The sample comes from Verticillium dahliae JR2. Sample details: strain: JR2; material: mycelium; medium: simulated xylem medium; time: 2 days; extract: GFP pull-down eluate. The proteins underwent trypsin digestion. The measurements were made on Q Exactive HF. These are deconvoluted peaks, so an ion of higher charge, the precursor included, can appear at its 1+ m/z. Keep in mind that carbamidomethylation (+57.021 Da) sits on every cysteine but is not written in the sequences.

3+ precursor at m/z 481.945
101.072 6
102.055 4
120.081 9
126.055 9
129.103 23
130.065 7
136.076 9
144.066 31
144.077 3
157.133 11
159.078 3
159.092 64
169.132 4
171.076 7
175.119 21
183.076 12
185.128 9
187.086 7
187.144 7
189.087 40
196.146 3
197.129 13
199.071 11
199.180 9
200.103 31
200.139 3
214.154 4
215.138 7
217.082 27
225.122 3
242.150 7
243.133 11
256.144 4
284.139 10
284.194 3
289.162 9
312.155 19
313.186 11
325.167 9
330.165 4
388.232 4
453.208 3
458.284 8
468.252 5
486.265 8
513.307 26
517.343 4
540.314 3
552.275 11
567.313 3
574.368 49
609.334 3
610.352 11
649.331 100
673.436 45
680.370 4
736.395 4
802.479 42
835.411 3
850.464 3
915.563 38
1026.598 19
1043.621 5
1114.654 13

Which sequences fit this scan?
DTLAQLEVGTLKR, 0.99

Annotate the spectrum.
101.072 imm Q; 102.055 imm E; 157.133 int. LA-CO; 159.078 int. GT; 175.119 y1; 185.128 int. LA; 187.144 int. TL-CO; 189.087 a2; 197.129 int. TL-H2O; 199.071 b2-H2O; 200.103 int. AQ; 200.139 y3-NH3²⁺; 214.154 int. QL-CO; 215.138 int. TL; 217.082 b2; 225.122 int. LE-H2O; 242.150 int. QL; 243.133 int. LE; 312.155 b3-H2O; 313.186 int. LAQ; 330.165 b3; 458.284 y8²⁺; 513.307 y9-H2O²⁺; 517.343 y4; 574.368 y5; 673.436 y6; 802.479 y7; 915.563 y8; 1026.598 y9-NH3; 1043.621 y9; 1114.654 y10

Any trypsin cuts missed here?
1 altogether: after K12.

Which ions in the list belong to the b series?
b2 and b3.